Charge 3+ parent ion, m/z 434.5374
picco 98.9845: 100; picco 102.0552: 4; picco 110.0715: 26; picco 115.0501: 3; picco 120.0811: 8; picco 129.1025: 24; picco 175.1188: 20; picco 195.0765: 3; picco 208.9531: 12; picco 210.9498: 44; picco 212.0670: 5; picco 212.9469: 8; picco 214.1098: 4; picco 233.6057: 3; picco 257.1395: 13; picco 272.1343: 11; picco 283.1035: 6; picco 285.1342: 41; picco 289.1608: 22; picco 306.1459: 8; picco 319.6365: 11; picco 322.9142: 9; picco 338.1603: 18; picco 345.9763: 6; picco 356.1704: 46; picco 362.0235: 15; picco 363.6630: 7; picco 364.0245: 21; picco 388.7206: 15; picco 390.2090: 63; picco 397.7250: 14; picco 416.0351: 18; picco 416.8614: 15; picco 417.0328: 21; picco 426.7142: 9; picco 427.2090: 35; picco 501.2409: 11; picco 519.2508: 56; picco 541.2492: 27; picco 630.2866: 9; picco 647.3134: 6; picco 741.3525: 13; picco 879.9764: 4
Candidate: HFAANNQETNR
Match confidence: 99%
Monoisotopic mass: 1300.5909 Da
Mass error: -0.4 ppm
Order taken from the database: H1-F2
Ion assignments:
* 102.06 = imm(E)
* 110.07 = imm(H)
* 120.08 = imm(F)
* 175.12 = y1
* 214.11 = b4^2
* 257.14 = a2
* 272.13 = y2-NH3
* 285.13 = b2
* 289.16 = y2
* 319.64 = b6-NH3^2
* 338.16 = b3-H2O
* 356.17 = b3
* 390.21 = y3
* 427.21 = b4
* 501.24 = y4-H2O
* 519.25 = y4
* 541.25 = b5
* 630.29 = y5-NH3
* 647.31 = y5

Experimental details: The sample was taken from Flavobacterium johnsoniae. The peptides result from digestion with trypsin. Note that the instrument was Q Exactive Plus. Peaks come from MaxQuant's processed lists, in which most multiply charged fragments are given as 1+.